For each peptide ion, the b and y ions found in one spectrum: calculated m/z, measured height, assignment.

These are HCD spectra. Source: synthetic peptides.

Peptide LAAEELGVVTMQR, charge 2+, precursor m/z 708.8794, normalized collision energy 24
* 175.119	50 (y1)
* 185.128	140 (b2)
* 256.166	110 (b3)
* 303.178	50 (y2)
* 385.208	100 (b4)
* 434.218	90 (y3)
* 514.251	220 (b5)
* 516.779	10 (y9++)
* 535.266	320 (y4)
* 616.819	60 (y11++)
* 627.335	200 (b6)
* 634.334	440 (y5)
* 684.356	70 (b7)
* 733.403	180 (y6)
* 783.425	120 (b8)
* 790.424	1000 (y7)
* 882.493	60 (b9)
* 903.508	400 (y8)
* 983.541	20 (b10)
* 1032.551	230 (y9)
* 1161.593	120 (y10)
* 1232.630	130 (y11)
* 1303.667	20 (y12)

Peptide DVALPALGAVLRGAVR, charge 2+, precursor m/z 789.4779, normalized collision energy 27
* 175.119	110 (y1)
* 215.103	40 (b2)
* 286.140	230 (b3)
* 399.224	50 (b4)
* 402.246	40 (y4)
* 590.370	160 (y12++)
* 646.912	50 (y13++)
* 680.398	10 (b7)
* 682.430	50 (y14++)
* 731.964	1000 (y15++)
* 898.558	30 (y9)
* 1176.710	20 (b12)
* 1179.732	110 (y12)
* 1403.837	70 (b15)

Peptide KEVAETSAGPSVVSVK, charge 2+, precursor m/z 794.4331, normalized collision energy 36
* 147.113	651 (y1)
* 246.181	348 (y2)
* 258.145	455 (b2)
* 333.213	1000 (y3)
* 357.213	606 (b3)
* 428.250	288 (b4)
* 432.282	636 (y4)
* 437.219	45 (b9++)
* 485.746	30 (b10++)
* 531.350	151 (y5)
* 557.293	394 (b5)
* 658.341	227 (b6)
* 715.435	485 (y7)
* 745.373	182 (b7)
* 772.456	879 (y8)
* 816.410	348 (b8)
* 843.493	591 (y9)
* 873.431	394 (b9)
* 930.525	712 (y10)
* 970.484	30 (b10)
* 1031.573	803 (y11)
* 1057.516	348 (b11)
* 1156.584	303 (b12)
* 1160.616	470 (y12)
* 1231.653	561 (y13)
* 1255.653	91 (b13)
* 1330.721	318 (y14)
* 1342.685	45 (b14)
* 1459.764	91 (y15)

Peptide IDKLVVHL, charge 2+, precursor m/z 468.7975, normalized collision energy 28
* 132.102	710 (y1)
* 229.118	410 (b2)
* 269.161	860 (y2)
* 354.742	750 (y6++)
* 368.229	370 (y3)
* 403.250	350 (b7++)
* 412.255	1000 (y7++)
* 467.298	370 (y4)
* 569.366	160 (b5)
* 580.382	630 (y5)
* 668.434	280 (b6)
* 708.477	560 (y6)
* 823.504	700 (y7)

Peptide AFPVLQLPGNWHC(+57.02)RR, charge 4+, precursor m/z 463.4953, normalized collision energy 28
* 175.119	20 (y1)
* 219.113	50 (b2)
* 316.166	20 (b3)
* 361.507	200 (y8+++)
* 415.234	30 (b4)
* 464.720	10 (y6++)
* 493.230	80 (y7++)
* 528.318	50 (b5)
* 541.757	1000 (y8++)
* 544.956	150 (y13+++)
* 598.299	110 (y9++)
* 656.377	70 (b6)
* 662.328	90 (y10++)
* 718.870	250 (y11++)
* 768.404	60 (y12++)

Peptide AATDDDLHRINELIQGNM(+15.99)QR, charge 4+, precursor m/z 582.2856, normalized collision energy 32
* 143.081	190 (b2)
* 175.119	80 (y1)
* 244.129	20 (b3)
* 303.178	70 (y2)
* 311.142	20 (y5++)
* 375.172	50 (y6++)
* 450.213	100 (y3)
* 451.213	30 (b12+++)
* 498.231	50 (b9++)
* 554.773	70 (b10++)
* 564.256	120 (y4)
* 611.794	170 (b11++)
* 621.277	580 (y5)
* 676.315	1000 (b12++)
* 728.687	20 (y18+++)
* 732.857	640 (b13++)
* 749.336	460 (y6)
* 789.400	110 (b14++)
* 812.920	20 (y13++)
* 862.420	110 (y7)
* 995.454	20 (b9)
* 1108.538	50 (b10)

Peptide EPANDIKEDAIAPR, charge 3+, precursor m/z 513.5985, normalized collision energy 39
* 136.589	20 (y2++)
* 175.119	390 (y1)
* 227.103	10 (b2)
* 228.650	20 (y4++)
* 272.172	500 (y2)
* 298.140	30 (b3)
* 343.209	1000 (y3)
* 386.203	30 (y7++)
* 412.183	10 (b4)
* 450.251	260 (y8++)
* 456.293	610 (y4)
* 506.793	50 (y9++)
* 527.330	680 (y5)
* 564.306	30 (y10++)
* 621.328	30 (y11++)
* 642.357	530 (y6)
* 656.846	40 (y12++)
* 771.400	730 (y7)
* 899.495	290 (y8)
* 1012.579	40 (y9)
* 1127.605	20 (y10)

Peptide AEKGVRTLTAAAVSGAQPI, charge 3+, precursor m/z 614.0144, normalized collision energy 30
* 132.102	30 (y1)
* 201.087	10 (b2)
* 229.155	1000 (y2)
* 514.298	20 (b10++)
* 585.336	260 (b12++)
* 634.870	120 (b13++)
* 678.386	50 (y14++)
* 706.896	80 (b15++)
* 742.421	70 (b7)
* 806.444	60 (b17++)
* 1027.589	10 (b10)
* 1098.627	20 (b11)
* 1169.664	50 (b12)
* 1268.732	40 (b13)
* 1483.823	10 (b16)